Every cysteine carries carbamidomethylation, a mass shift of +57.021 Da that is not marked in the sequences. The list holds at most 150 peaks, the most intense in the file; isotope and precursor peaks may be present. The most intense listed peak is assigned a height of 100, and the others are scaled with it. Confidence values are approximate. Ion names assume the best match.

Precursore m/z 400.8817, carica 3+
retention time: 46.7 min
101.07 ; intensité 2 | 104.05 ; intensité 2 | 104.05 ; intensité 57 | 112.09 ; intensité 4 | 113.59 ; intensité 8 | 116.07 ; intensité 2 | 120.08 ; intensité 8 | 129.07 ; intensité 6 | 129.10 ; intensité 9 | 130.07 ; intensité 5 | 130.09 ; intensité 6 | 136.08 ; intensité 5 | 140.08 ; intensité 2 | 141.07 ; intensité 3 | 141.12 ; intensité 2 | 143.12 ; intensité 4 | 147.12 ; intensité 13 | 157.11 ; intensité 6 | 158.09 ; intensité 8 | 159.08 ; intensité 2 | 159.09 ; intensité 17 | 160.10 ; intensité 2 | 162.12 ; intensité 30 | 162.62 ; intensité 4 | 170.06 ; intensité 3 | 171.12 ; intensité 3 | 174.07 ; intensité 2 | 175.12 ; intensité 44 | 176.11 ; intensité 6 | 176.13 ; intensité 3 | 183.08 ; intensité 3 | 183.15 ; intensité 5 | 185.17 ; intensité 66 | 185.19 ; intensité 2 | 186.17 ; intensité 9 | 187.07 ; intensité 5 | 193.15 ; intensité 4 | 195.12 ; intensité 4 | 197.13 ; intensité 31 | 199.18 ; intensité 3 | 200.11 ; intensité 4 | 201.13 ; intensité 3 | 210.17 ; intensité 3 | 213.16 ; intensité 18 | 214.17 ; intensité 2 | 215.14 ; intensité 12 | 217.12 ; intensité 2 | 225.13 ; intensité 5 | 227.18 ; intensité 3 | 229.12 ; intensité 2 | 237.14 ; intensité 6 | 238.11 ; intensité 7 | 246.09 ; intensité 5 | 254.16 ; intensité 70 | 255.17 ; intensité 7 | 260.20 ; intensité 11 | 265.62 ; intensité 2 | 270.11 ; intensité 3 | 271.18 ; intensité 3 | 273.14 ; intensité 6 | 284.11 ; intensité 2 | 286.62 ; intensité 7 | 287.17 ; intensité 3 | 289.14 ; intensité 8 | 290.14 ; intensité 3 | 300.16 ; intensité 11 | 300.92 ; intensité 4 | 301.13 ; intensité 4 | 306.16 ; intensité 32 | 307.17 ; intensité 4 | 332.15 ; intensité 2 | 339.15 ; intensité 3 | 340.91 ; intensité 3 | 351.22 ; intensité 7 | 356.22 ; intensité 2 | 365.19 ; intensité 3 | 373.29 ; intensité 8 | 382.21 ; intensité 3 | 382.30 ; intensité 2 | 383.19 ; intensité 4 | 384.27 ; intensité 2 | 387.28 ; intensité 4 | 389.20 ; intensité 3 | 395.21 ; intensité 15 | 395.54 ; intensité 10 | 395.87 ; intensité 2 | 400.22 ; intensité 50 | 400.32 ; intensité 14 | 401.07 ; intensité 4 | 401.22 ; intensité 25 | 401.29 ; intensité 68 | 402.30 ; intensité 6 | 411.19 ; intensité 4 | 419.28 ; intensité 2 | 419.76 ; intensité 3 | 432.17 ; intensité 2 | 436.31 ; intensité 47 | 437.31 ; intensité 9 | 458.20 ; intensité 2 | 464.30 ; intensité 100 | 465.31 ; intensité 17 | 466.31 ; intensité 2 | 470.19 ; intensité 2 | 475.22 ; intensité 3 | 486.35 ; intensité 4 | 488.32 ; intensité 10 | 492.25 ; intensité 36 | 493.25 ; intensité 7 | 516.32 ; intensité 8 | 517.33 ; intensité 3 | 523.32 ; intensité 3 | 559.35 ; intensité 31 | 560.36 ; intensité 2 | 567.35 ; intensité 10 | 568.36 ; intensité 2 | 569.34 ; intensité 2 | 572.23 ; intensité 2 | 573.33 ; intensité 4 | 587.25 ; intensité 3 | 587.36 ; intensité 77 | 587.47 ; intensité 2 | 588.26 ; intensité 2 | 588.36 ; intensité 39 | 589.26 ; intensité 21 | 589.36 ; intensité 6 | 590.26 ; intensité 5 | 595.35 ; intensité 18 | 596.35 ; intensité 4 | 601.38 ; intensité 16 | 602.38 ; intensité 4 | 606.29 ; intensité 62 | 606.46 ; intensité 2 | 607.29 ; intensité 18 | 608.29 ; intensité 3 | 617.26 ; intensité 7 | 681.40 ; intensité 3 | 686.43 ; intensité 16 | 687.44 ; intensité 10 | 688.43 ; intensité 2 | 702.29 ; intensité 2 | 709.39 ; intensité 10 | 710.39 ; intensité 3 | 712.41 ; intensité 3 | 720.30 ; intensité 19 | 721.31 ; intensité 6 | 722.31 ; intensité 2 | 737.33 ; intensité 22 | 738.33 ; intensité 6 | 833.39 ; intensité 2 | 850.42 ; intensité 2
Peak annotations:
175.12: y1
306.16: y2
492.25: y3
606.29: y4
737.33: y5
850.42: y6
254.16: b2
351.22: b3
176.11: b3^2
464.30: b4
595.35: b5
709.39: b6
157.11: y1-H2O
158.09: y1-NH3
289.14: y2-NH3
475.22: y3-NH3
238.11: y3-NH3^2
589.26: y4-NH3
720.30: y5-NH3
833.39: y6-NH3
237.14: b2-NH3
436.31: a4
567.35: a5
681.40: a6
395.21: p-NH3^3
195.12: int PP
246.09: int MN
273.14: int NW-CO
301.13: int NW
432.17: int MNW
104.05: imm. M
112.09: imm. R-NH3
159.09: imm. W
160.10: imm. W+i
255.17: b2+i
290.14: y2-NH3+i
307.17: y2+i
395.54: p-NH3^3+i
395.87: p-NH3^3+2i
437.31: a4+i
465.31: b4+i
493.25: y3+i
568.36: a5+i
590.26: y4-NH3+i
596.35: b5+i
607.29: y4+i
608.29: y4+2i
710.39: b6+i
721.31: y5-NH3+i
722.31: y5-NH3+2i
738.33: y5+i
Hits:
1. RPPLMNWMR 99%
Modified residues: none; Formula: C53H85N17O11S2; Calculated mass: 1199.6056 Da; Backbone bonds with an ion: 7 of 8; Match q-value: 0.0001; Source protein: Potassium-dependent GTPase involved in ribosome 30S assembly (yqeH, A0A1D2KYZ3); Residues: 116-124; Organism: Brochothrix thermosphacta; Order not shown by the fragments: R1-P2

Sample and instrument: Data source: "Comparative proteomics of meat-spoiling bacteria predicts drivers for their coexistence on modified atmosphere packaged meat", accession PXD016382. Conditions of this sample: material: bacterial cells; medium: meat simulation medium; time: exponential growth phase. Proteins were subjected to digestion with trypsin. Instrument: Q Exactive HF-X, HCD.